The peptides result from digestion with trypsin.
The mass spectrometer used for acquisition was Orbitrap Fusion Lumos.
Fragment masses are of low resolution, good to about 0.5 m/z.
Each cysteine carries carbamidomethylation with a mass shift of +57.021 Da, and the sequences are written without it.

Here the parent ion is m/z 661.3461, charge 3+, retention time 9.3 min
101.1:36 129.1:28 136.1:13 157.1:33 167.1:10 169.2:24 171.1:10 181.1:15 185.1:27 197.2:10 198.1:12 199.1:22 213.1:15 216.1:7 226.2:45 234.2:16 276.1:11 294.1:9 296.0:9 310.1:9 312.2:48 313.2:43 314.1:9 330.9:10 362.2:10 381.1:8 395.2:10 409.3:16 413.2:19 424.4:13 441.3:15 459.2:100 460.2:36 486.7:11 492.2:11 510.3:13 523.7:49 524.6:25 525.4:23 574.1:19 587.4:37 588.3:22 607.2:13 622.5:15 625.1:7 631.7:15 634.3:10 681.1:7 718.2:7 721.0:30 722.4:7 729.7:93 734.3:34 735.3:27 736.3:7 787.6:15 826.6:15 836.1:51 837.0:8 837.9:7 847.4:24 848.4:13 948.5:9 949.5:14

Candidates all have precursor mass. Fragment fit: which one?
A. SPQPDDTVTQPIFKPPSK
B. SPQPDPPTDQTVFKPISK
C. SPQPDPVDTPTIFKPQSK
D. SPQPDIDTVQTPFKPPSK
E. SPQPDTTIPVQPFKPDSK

Answer: C (SPQPDPVDTPTIFKPQSK).

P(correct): 0.99
Labelled peaks:
- y1-H2O, 129.1
- a2, 157.1
- b2-H2O, 167.1
- b2, 185.1
- y2-H2O, 216.1
- y2, 234.2
- b3-NH3, 296.0
- y3, 362.2
- y7^2+, 424.4
- y4-H2O, 441.3
- y4, 459.2
- y4 isotope, 460.2
- y13^3+, 486.7
- y9^2+, 523.7
- y10^2+, 574.1
- y5, 587.4
- b12^2+, 625.1
- y11^2+, 631.7
- y12^2+, 681.1
- y13^2+, 729.7
- y6, 734.3
- y7, 847.4
- y7 isotope, 848.4
- y8, 948.5